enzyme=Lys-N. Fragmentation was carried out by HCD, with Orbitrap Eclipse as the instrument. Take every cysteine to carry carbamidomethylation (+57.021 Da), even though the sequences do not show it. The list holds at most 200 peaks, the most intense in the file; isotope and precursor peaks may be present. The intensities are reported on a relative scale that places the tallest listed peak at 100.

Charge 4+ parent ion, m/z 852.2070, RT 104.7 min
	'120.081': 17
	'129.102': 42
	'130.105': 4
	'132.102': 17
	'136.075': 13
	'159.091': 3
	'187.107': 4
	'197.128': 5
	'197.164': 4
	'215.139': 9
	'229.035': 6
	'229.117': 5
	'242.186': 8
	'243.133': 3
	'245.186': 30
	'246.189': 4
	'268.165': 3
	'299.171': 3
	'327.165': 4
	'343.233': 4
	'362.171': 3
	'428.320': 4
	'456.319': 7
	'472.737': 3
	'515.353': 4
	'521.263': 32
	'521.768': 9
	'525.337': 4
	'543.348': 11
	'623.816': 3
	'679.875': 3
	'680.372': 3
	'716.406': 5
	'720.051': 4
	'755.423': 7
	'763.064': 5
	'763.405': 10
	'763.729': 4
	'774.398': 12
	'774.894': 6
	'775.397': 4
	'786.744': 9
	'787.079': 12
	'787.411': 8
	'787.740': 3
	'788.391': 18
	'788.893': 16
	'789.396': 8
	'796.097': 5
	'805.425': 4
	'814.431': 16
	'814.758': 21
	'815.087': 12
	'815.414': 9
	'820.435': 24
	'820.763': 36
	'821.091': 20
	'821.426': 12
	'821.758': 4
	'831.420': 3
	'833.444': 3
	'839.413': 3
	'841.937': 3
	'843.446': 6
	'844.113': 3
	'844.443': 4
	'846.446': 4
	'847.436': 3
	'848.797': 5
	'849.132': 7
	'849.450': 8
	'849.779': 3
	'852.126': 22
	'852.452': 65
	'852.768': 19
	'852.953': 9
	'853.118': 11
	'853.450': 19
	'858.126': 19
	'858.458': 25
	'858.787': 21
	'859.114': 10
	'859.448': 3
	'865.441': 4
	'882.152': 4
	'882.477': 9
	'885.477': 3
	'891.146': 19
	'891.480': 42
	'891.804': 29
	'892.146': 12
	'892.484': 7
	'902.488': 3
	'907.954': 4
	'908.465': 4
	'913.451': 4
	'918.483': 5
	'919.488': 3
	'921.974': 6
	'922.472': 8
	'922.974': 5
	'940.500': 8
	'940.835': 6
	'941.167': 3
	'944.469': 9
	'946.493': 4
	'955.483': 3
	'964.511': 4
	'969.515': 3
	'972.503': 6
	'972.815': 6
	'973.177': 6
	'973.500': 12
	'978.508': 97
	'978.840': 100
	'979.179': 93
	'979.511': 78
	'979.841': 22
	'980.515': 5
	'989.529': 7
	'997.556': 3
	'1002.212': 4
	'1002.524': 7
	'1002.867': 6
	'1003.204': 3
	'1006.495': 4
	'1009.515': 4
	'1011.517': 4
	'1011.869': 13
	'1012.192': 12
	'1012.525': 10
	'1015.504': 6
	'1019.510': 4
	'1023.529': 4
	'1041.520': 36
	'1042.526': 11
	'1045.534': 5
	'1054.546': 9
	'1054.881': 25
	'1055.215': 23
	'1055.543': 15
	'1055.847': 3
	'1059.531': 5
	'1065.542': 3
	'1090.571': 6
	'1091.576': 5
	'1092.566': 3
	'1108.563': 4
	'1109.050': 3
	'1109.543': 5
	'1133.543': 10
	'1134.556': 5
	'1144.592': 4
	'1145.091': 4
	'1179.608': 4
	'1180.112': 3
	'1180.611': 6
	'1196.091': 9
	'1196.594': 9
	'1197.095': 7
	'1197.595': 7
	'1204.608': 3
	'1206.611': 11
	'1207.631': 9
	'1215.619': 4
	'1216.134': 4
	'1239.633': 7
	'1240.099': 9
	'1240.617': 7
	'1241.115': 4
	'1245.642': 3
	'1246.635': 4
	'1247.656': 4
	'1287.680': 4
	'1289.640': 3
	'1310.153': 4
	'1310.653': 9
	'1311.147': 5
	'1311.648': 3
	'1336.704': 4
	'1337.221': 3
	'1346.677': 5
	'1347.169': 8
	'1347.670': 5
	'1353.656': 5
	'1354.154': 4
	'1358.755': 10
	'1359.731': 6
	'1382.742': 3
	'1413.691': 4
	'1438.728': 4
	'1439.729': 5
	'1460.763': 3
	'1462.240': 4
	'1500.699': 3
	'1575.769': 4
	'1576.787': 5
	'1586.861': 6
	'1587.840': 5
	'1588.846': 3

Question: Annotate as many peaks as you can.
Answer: [(132.10, "y1"), (245.19, "y2"), (242.19, "b2"), (343.23, "b3"), (456.32, "b4"), (543.35, "b5"), (755.42, "b7"), (918.48, "b8"), (989.53, "b9"), (1438.73, "b14"), (1575.77, "b15"), (788.39, "b15^2"), (865.44, "b17^2"), (921.97, "b18^2"), (978.51, "b19^2"), (763.06, "b22^3"), (1179.61, "b23^2"), (786.74, "b23^3"), (820.44, "b24^3"), (858.13, "b25^3"), (891.15, "b26^3"), (1011.52, "b29^3"), (1054.55, "b30^3"), (525.34, "b5-18"), (972.50, "b9-17"), (913.45, "b18-17^2"), (969.52, "b19-18^2"), (428.32, "a4"), (515.35, "a5"), (268.17, "internal-PGI"), (362.17, "internal-VFD"), (120.08, "F immonium"), (136.08, "Y immonium"), (246.19, "y2 iso1"), (763.41, "b22^3 iso1"), (787.08, "b23^3 iso1"), (787.41, "b23^3 iso2"), (787.74, "b23^3 iso3"), (788.89, "b15^2 iso1"), (789.40, "b15^2 iso2"), (820.76, "b24^3 iso1"), (821.09, "b24^3 iso2"), (821.43, "b24^3 iso3"), (858.46, "b25^3 iso1"), (858.79, "b25^3 iso2"), (859.11, "b25^3 iso3"), (891.48, "b26^3 iso1"), (919.49, "b8 iso1"), (922.47, "b18^2 iso1"), (922.97, "b18^2 iso2"), (1054.88, "b30^3 iso1"), (1055.22, "b30^3 iso2"), (1055.54, "b30^3 iso3"), (1180.11, "b23^2 iso1"), (1180.61, "b23^2 iso2"), (1439.73, "b14 iso1")]

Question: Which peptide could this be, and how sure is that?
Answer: KLTISPDYAYGATGHPGIIPPHATLVFDVELL (confidence 99%)